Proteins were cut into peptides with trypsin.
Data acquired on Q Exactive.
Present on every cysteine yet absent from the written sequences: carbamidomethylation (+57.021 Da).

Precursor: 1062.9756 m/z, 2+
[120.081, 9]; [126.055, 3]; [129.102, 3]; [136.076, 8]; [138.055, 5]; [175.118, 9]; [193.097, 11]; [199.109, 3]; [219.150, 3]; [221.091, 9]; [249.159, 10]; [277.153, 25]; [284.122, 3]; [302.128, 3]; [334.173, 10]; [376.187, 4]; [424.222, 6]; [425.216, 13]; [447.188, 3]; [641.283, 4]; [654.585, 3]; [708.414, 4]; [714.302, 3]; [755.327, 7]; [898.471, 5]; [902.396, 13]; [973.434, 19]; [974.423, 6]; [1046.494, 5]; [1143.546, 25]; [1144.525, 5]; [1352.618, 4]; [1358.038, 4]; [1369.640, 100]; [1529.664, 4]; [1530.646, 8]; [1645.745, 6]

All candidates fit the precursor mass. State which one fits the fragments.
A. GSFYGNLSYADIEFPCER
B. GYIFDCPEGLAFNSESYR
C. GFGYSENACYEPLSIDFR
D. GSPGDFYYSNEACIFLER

Final answer: B, GYIFDCPEGLAFNSESYR.

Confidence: 99%
Peak assignments:
- 120.081: F immonium
- 136.076: Y immonium
- 175.118: y1
- 193.097: a2
- 221.091: b2
- 249.159: internal YI-CO
- 277.153: internal YI
- 284.122: internal PEG
- 334.173: b3
- 376.187: internal IFD
- 424.222: internal YIF
- 425.216: y3
- 641.283: y5
- 755.327: y6
- 902.396: y7
- 973.434: y8
- 1143.546: y10
- 1369.640: y12
- 1529.664: y13